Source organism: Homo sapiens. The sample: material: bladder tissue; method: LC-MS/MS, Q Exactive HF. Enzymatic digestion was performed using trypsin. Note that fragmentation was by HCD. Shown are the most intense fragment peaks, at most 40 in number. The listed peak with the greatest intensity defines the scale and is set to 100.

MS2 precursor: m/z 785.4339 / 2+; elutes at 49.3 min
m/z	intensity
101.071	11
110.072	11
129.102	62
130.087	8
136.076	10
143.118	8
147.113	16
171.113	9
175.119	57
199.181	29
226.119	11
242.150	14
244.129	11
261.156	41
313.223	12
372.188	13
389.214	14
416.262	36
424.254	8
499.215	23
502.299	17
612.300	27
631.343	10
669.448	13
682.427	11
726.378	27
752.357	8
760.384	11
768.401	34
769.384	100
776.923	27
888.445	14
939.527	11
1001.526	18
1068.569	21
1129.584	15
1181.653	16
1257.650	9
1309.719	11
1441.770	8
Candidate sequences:
#1 KALQQLQEELQNK, 99%
Formula: C67H116N20O23
Calculated mass: 1568.8522 Da
Matched intensity: 49%
Precursor neutral mass: 1568.853 Da
Residues whose order the peaks leave open: A2-L3
Fragment ions:
mz,ion
147.113,y1 +K
261.156,y2 +N
389.214,y3 +Q
502.299,y4 +L
631.343,y5 +E
760.384,y6 +E
888.445,y7 +Q
1001.526,y8 +L
1129.584,y9 +Q
1257.650,y10 +Q
1441.770,y12 +AL
313.223,b3 +KAL
682.427,b6 +QQL
939.527,b8 +QE
1068.569,b9 +E
1181.653,b10 +L
1309.719,b11 +Q
129.102,y1-H2O
130.087,y1-NH3
244.129,y2-NH3
372.188,y3-NH3
424.254,b4-NH3
776.923,precursor-NH3(2+)
101.071,immonium Q